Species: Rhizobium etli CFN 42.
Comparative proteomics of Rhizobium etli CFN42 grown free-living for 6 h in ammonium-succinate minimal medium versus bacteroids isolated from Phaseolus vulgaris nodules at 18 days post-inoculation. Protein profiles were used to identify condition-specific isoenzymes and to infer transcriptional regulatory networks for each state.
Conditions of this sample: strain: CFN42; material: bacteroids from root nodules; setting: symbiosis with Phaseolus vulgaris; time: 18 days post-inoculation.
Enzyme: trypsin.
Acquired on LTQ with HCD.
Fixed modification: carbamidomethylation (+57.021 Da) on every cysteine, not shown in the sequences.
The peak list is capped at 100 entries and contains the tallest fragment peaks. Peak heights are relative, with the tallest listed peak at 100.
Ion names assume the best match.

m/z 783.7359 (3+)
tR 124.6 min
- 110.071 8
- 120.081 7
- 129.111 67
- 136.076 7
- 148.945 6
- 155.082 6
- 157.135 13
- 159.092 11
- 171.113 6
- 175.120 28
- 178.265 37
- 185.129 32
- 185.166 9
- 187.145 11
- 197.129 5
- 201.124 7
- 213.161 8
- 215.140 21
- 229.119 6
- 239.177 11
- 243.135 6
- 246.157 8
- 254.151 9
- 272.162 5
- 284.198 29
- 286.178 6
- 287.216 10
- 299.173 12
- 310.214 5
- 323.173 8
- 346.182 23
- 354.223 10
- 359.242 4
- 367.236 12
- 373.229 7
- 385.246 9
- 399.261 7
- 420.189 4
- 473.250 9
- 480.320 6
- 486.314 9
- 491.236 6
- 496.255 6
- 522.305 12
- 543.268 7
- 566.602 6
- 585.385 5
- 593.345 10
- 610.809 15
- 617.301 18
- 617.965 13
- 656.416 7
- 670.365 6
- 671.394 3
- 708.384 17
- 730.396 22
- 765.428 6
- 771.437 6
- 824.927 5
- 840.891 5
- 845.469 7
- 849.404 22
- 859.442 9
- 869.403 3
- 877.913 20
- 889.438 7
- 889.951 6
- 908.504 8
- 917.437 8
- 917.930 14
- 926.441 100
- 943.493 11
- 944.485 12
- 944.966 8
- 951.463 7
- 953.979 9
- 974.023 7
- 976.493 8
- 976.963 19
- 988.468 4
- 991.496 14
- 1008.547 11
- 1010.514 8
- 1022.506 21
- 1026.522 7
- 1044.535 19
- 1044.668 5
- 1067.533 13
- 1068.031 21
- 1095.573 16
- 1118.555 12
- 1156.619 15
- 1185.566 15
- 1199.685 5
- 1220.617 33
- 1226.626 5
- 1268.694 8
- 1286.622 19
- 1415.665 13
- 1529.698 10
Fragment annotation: 110.071: imm(H) | 136.076: imm(Y) | 157.135: a2 | 175.120: y1 | 185.129: b2 | 246.157: y2 | 284.198: b3 | 323.173: internal PGPA | 359.242: y3 | 385.246: internal AVLT | 480.320: b5-H2O | 522.305: y4 | 593.345: y5 | 730.396: y6 | 840.891: y14-NH3²⁺ | 849.404: y14²⁺ | 859.442: y7 | 869.403: y15-NH3²⁺ | 877.913: y15²⁺ | 917.437: y16-H2O²⁺ | 917.930: y16-NH3²⁺ | 926.441: y16²⁺ | 976.963: y17²⁺ | 1022.506: y8 | 1118.555: y20²⁺ | 1185.566: y9 | 1286.622: y10 | 1415.665: y11 | 1529.698: y12
Best hit: IAVLTPGPANETYYEHAYIAR - confident
Modifications: none; Formula: C108H161N27O32; Error: +2.5 ppm; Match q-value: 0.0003; Protein: Hypothetical conserved protein (RHE_CH03590, Q2K491); Organism: Rhizobium etli; Observed mass: 2348.186 Da; Order taken from the database: P8-A9